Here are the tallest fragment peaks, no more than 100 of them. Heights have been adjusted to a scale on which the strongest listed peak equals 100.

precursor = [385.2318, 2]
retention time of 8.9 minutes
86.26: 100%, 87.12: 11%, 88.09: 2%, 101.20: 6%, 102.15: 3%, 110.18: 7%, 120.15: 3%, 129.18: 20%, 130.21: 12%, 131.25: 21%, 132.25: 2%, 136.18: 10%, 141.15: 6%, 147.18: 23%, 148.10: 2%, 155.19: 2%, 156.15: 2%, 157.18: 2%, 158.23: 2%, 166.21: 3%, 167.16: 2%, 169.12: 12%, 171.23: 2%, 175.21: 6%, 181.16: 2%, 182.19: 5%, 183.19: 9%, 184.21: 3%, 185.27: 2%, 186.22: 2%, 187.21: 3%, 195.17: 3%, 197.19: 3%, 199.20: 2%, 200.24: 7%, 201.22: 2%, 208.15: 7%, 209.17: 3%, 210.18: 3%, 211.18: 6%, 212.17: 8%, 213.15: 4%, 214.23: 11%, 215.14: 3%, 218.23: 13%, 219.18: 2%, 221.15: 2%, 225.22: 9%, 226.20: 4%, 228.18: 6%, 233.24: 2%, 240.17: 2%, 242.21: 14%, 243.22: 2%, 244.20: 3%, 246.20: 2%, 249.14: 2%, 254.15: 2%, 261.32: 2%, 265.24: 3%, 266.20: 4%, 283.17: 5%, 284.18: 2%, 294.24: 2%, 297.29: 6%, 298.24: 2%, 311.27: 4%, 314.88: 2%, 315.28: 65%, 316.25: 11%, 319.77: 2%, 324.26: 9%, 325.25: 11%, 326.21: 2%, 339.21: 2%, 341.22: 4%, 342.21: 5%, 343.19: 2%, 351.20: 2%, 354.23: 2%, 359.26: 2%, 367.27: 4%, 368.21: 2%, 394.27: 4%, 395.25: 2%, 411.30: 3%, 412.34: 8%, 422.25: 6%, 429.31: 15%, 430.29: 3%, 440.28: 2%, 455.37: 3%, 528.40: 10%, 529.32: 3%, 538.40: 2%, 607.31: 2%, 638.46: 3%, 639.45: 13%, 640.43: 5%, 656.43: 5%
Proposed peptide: IQVNPAK
Probability correct: 99%
Modifications: none | Monoisotopic mass: 768.4494 Da | Precursor mass error: -0.4 ppm | Intensity explained: 36% | Cleavages seen: 6 of 6 | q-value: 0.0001 | Protein match: Phosphate carrier protein, mitochondrial (PiC, A0A7M7R8K0) | Residues: 86-92 | Order not shown by the fragments: none
Ion assignments: y1-18 129.18; y1 147.18; y2-18 200.24; a2 214.23; y2 218.23; b2-17 225.22; b2 242.21; y3-18 297.29; y3 315.28; b3-17 324.26; b3 341.22; y4 429.31; y4 13C 430.29; b4 455.37; y5 528.40; y5 13C 529.32; y6-17 639.45; y6-17 13C 640.43; y6 656.43

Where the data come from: Sample source (organism): Apis mellifera. The sample: material: hemocytes; extract: cell-surface tryptic shaving peptides. The protein sample was treated with trypsin for digestion. Acquisition: HCD on Orbitrap Exploris 240. Expect fragment mass errors of up to 0.5 m/z.